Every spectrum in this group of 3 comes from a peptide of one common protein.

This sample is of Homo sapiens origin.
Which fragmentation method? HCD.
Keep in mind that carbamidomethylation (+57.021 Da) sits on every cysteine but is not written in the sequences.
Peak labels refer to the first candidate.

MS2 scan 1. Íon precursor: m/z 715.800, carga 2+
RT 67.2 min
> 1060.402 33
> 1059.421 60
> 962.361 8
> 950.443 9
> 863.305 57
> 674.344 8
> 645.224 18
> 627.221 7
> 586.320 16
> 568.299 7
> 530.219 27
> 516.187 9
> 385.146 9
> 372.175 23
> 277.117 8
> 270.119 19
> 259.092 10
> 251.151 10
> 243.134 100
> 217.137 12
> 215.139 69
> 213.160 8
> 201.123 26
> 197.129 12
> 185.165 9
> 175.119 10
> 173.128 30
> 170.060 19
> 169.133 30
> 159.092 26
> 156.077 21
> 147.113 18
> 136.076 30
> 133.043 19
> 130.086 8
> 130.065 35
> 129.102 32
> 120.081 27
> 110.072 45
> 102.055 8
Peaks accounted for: y1+ +H at 156.08; y2+ +N at 270.12; y3+ +D at 385.15; y4+ +M at 516.19; y5+ +E at 645.22; y7+ +SM at 863.31; y8+ +V at 962.36; y9+ +P at 1059.42; y9++ at 530.22; b2+ +IE at 243.13; b3+ +E at 372.18; b5+ +PV at 568.30; y5-H2O+ at 627.22; a2+ at 215.14; internal PV-CO at 169.13; internal PV at 197.13; internal EE at 259.09; immonium E at 102.06; immonium H at 110.07
What it could be:
#1 IEEPVSMEMDNH	high

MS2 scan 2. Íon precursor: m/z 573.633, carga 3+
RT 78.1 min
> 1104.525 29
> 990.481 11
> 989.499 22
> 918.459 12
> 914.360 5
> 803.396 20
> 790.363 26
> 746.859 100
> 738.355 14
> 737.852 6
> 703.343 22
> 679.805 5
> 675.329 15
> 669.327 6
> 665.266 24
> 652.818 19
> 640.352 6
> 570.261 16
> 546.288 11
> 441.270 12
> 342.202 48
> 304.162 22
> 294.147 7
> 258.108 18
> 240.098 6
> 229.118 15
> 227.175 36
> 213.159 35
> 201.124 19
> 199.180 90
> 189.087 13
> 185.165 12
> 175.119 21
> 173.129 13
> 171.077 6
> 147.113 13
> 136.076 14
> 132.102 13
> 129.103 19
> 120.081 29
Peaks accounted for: y1+ +R at 175.12; y2+ +E at 304.16; y4+ +LE at 546.29; y5+ +E at 675.33; y6+ +D at 790.36; y7+ +K at 918.46; y8+ +A at 989.50; y9+ +D at 1104.53; y11++ +SL at 652.82; y12++ +T at 703.34; y13++ +S at 746.86; y14++ +L at 803.40; b2+ +LL at 227.18; y13-H2O++ at 737.85; y13-NH3++ at 738.36; a2+ at 199.18; internal ST-H2O at 171.08; internal LS-CO at 173.13; internal ST at 189.09; internal LS at 201.12; internal LD at 229.12
What it could be:
#1 LLSTSLDAKDELEER	high

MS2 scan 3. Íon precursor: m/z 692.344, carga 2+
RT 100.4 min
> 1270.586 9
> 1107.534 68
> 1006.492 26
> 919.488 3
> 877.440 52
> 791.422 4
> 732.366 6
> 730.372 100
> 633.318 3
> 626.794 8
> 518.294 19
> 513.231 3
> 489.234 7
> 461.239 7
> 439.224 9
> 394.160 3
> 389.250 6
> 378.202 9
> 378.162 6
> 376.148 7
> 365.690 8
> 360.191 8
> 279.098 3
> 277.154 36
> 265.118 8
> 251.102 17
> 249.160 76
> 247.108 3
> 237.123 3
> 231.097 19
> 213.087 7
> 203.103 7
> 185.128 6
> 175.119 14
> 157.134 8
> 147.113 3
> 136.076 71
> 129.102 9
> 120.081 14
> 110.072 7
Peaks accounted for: y1+ +R at 175.12; y3+ +TL at 389.25; y4+ +E at 518.29; y5+ +D at 633.32; y6+ +P at 730.37; y6++ at 365.69; y7+ +F at 877.44; y7++ at 439.22; y8+ +E at 1006.49; y9+ +T at 1107.53; y10+ +Y at 1270.59; b2+ +IY at 277.15; b3+ +T at 378.20; y10-H2O++ at 626.79; b3-H2O+ at 360.19; b4-H2O+ at 489.23; a2+ at 249.16; internal TE-CO at 203.10; internal PD at 213.09; internal TE at 231.10; internal YT-CO at 237.12; internal YT-H2O at 247.11; internal YT at 265.12; internal YTE-H2O at 376.15; internal YTE at 394.16; immonium F at 120.08; immonium Y at 136.08
What it could be:
#1 IYTEFPDETLR	high

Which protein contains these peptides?
Integrator complex subunit 3 (INTS3, Q68E01).

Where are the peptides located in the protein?
LLSTSLDAKDELEER (37-51), IEEPVSMEMDNH (509-520), IYTEFPDETLR (746-756).

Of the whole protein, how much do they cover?
Coverage = 38/1043 residues = 4%.